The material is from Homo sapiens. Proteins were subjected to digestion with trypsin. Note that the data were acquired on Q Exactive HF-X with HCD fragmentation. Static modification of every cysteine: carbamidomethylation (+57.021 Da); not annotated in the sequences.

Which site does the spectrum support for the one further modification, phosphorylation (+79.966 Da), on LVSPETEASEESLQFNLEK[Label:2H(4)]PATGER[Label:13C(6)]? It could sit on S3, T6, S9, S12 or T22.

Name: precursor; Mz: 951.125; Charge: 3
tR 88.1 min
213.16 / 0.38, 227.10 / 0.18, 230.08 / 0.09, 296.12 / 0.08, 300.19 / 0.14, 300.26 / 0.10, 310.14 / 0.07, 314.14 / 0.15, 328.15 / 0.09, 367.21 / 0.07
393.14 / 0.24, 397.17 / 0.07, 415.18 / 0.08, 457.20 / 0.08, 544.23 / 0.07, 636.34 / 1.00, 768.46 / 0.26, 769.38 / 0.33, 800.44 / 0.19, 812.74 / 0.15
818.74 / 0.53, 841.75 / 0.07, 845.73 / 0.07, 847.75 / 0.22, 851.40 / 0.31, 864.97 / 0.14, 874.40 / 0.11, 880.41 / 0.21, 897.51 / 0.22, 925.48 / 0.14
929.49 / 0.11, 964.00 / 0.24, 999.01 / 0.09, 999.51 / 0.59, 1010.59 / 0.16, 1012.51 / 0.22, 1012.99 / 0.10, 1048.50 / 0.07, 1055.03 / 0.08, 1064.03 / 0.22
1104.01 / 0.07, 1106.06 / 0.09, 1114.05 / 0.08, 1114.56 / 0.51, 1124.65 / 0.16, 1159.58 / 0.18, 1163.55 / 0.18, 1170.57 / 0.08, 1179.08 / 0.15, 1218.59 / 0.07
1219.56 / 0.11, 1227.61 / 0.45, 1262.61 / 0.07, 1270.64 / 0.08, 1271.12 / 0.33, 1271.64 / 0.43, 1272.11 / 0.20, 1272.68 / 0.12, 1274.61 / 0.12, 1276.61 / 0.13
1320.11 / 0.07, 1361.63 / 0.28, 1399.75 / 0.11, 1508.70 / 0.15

Assigned site S9: LVSPETEAS[Phospho]EESLQFNLEK[Label:2H(4)]PATGER[Label:13C(6)]. Placement on S9 fits y17++ at 1012.99 and y18++ at 1048.50; placement on T6 does not. S9 fits y14++ at 800.44, y15++ at 864.97 and y16++ at 929.49; the alternative, S12, fails to. b3 at 300.19, y20++ at 1163.55 and y22++ at 1276.61: consistent with S9, not with S3.

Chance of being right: 0.99
Fragment ions:
| m/z | ion |
|---|---|
| 213.16 | b2 |
| 227.10 | internal PE |
| 296.12 | internal SPE-H2O |
| 300.19 | b3 |
| 314.14 | internal SPE |
| 328.15 | internal PET |
| 367.21 | y3 |
| 415.18 | internal SPET |
| 457.20 | internal PETE |
| 636.34 | y6 |
| 768.46 | y7 |
| 800.44 | y14++ |
| 851.40 | y22+++ |
| 864.97 | y15++ |
| 880.41 | y23+++ |
| 897.51 | y8 |
| 929.49 | y16++ |
| 964.00 | y17-H3PO4++ |
| 999.51 | y18-H3PO4++ |
| 1010.59 | y9 |
| 1012.99 | y17++ |
| 1048.50 | y18++ |
| 1064.03 | y19-H3PO4++ |
| 1104.01 | y19-H2O++ |
| 1114.56 | y20-H3PO4++ |
| 1163.55 | y20++ |
| 1179.08 | y21-H3PO4++ |
| 1219.56 | y21-NH3++ |
| 1227.61 | y22-H3PO4++ |
| 1262.61 | b23-H2O++ |
| 1271.12 | y23-H3PO4++ |
| 1276.61 | y22++ |
| 1320.11 | y23++ |
| 1399.75 | y12 |